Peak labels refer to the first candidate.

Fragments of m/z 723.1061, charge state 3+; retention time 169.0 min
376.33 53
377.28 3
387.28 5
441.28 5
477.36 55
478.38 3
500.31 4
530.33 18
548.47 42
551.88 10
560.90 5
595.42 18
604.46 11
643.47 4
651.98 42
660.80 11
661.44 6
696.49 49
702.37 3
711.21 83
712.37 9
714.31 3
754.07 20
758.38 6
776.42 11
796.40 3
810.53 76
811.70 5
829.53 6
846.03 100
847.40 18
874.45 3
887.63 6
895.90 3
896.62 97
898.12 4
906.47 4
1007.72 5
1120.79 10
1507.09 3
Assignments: 846.03 is b14++, 896.62 is b15++, 810.53 is b13++, 477.36 is y2, 376.33 is y1, 696.49 is b11++, 548.47 is y3, 651.98 is b10-H2O++, 754.07 is b12++, 595.42 is b9-H2O++, 530.33 is y3-H2O, 847.40 is y6, 604.46 is b9++, 660.80 is b10++, 776.42 is y5, 1120.79 is b8, 551.88 is b8-H2O++, 887.63 is b15-H2O++, 758.38 is y5-H2O, 829.53 is y6-H2O, 661.44 is y4, 560.90 is b8++, 1007.72 is b7, 906.47 is b6, 643.47 is y4-H2O, 478.38 is y2 M+1, 377.28 is y1 M+1, 1507.09 is b12
Best match: (tmt)-ITTTFLTLSLADIATK(tmt), secure, 99%
Modified residues: a TMT 6/10/11-plex tag on the N-terminus and a TMT 6/10/11-plex tag on K16; Calculated monoisotopic mass: 2166.2917 Da; Backbone bonds with an ion: 10 of 15; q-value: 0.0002; Protein match: COP9 signalosome complex subunit 3 (PAPYR_5380, A0ABQ8ULM5); Position in protein: 302-317; Organism: Paratrimastix pyriformis; Measured neutral mass: 2166.296 Da

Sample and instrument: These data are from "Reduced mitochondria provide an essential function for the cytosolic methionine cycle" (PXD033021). Sample origin: Paratrimastix pyriformis. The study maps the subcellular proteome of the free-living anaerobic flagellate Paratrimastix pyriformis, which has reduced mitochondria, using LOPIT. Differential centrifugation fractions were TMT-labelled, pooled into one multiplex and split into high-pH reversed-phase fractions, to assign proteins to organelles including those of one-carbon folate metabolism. Sample conditions: material: cells; tmt channels: differential centrifugation subcellular fractions (LOPIT). The digesting enzyme was trypsin. Spectra were recorded on Orbitrap Fusion using CID fragmentation. MS2 resolution: low (0.5 m/z tolerance).